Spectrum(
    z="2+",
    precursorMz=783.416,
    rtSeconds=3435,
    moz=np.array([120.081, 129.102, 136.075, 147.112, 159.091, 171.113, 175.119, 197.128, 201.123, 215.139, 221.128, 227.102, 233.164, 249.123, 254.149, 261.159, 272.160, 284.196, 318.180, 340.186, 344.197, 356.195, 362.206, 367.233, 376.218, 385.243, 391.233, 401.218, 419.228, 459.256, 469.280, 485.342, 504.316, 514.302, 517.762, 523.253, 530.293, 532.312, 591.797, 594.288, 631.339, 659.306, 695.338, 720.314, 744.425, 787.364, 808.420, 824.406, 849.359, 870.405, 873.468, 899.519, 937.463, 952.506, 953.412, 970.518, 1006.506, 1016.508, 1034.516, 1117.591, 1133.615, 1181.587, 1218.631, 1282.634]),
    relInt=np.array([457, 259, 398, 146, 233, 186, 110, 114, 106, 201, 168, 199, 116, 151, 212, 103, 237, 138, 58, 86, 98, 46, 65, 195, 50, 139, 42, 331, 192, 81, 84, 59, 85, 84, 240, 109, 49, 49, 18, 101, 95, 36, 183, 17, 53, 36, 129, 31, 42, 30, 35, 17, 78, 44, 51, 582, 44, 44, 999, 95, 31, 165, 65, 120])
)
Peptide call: LGITFPEITAM[Oxidation]QTK
Assignment confidence: 99%
Explained intensity: 77%
Cleavages seen: 11 of 13
Measured neutral mass: 1564.817 Da
Fragment annotation: 120.081 [imm F], 129.102 [y1-H2O], 147.112 [y1], 171.113 [b2], 197.128 [int. IT-H2O], 215.139 [int. IT], 221.128 [int. TF-CO], 227.102 [int. PE], 249.123 [int. TF], 254.149 [int. GIT-H2O], 272.160 [int. GIT], 284.196 [b3], 340.186 [int. PEI], 344.197 [int. ITF-H2O], 362.206 [int. ITF], 367.233 [b4-H2O], 376.218 [y3], 385.243 [b4], 419.228 [int. GITF], 459.256 [y4-CH4SO], 504.316 [a5], 514.302 [b5-H2O], 517.762 [y9²⁺], 523.253 [y4], 530.293 [y5-CH4SO], 532.312 [b5], 594.288 [y5], 631.339 [y6-CH4SO], 659.306 [int. PEITAM[Oxidation]], 695.338 [y6], 744.425 [y7-CH4SO], 808.420 [y7], 873.468 [y8-CH4SO], 937.463 [y8], 970.518 [y9-CH4SO], 1016.508 [y9-H2O], 1034.516 [y9], 1117.591 [y10-CH4SO], 1181.587 [y10], 1218.631 [y11-CH4SO], 1282.634 [y11]

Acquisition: The peptides come from proteins digested with trypsin. The instrument used was Q Exactive HF.